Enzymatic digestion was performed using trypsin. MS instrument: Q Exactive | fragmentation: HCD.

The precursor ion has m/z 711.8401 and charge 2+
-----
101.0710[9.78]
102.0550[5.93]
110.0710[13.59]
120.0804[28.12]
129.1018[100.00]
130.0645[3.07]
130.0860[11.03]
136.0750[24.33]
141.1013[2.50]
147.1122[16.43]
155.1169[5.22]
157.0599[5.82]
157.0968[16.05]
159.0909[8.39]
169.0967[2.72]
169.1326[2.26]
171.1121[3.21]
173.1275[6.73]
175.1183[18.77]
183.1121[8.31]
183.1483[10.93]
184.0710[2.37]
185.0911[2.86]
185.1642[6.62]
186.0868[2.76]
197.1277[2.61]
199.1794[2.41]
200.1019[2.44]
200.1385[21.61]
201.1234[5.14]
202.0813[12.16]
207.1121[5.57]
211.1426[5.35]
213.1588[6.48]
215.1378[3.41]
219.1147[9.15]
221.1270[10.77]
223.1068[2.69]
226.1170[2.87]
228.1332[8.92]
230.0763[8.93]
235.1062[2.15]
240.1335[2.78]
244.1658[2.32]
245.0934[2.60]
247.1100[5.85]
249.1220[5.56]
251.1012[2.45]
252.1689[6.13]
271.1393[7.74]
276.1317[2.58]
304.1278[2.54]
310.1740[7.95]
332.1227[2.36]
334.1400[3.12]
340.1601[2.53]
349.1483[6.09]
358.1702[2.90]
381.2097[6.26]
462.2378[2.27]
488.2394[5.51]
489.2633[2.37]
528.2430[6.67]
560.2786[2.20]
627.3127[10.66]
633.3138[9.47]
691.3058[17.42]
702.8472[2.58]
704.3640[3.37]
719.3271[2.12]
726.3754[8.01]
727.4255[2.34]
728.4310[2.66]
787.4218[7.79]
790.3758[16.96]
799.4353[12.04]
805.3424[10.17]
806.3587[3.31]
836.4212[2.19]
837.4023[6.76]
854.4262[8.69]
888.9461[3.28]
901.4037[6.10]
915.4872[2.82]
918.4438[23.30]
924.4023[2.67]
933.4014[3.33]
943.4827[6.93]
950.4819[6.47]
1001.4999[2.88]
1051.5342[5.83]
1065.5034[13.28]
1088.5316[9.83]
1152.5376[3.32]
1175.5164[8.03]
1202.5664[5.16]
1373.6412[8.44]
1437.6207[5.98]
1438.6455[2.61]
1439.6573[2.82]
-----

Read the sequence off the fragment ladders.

Neutral precursor mass: 1421.666 Da, from m/z 711.8401 at charge 2+.

Series: y; read from: C-terminus; start: water plus a proton (19.018):
y1 147.1122: +128.0944 = K
y2 310.1740: +163.0618 = Y
y3 381.2097: +71.0357 = A
y4 528.2430: +147.0333 = M(+15.99)
y5 691.3058: +163.0628 = Y
y6 790.3758: +99.0700 = V
y7 918.4438: +128.0680 = Q
y8 1065.5034: +147.0596 = F
y9 1152.5376: +87.0342 = S
Remaining mass between the last y ion and MH+: 270.14 = a gap, perhaps N + R

With a proton (1.007) as the starting point, the b ladder from the N-terminus reads:
b(n) 157.0968: +156.0895 = a gap, perhaps R, or G + V
b(n) 271.1393: +114.0425 = N
b(n) 358.1702: +87.0309 = S

From these steps alone: [156.0895 Da]NSFQVYM(ox)AYK.

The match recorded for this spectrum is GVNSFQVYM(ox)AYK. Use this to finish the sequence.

GV accounts for the 156.0895 gap (calc. 156.090).
The whole peptide comes to 1421.665 Da, against 1421.666 measured.

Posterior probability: 99%
Matched peaks:
ion	m/z
y1	147.1122
y2	310.1740
y3	381.2097
y4	528.2430
y5	691.3058
y6	790.3758
y7	918.4438
y8	1065.5034
y9	1152.5376
b2	157.0968
b3	271.1393
b4	358.1702
y1-17	130.0860
y5-64	627.3127
y6-64	726.3754
y7-17	901.4037
y8-64	1001.4999
y9-64	1088.5316
b4-18	340.1601
a2	129.1018
NS-18 internal	184.0710
QV-28 internal	200.1385
NS internal	202.0813
SF-28 internal	207.1121
QV internal	228.1332
SF internal	235.1062
FQ internal	276.1317
NSF internal	349.1483
imm Q	101.0710
imm F	120.0804
imm Y	136.0750